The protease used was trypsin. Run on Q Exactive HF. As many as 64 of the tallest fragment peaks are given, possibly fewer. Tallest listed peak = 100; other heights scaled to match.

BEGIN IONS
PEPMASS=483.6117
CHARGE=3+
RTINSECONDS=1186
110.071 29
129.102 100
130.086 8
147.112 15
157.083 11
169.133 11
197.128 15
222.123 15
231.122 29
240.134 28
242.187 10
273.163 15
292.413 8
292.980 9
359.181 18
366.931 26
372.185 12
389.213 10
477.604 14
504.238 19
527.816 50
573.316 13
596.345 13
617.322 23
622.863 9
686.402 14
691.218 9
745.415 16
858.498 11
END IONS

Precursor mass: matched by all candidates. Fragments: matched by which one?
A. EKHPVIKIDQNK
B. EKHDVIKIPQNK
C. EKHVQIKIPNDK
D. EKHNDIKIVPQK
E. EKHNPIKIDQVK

A fits best.

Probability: 99%
Fragment annotation: y1 at 147.112, y3 at 389.213, y4 at 504.238, y5 at 617.322, y6 at 745.415, y7 at 858.498, y9^2 at 527.816, y10^2 at 596.345, y1-18 at 129.102, y1-17 at 130.086, y3-17 at 372.185, b2-18 at 240.134, b5-18 at 573.316, b6-18 at 686.402, precursor-18^3 at 477.604, internal PV-28 at 169.133, internal PV at 197.128, internal IK at 242.187, imm(H) at 110.071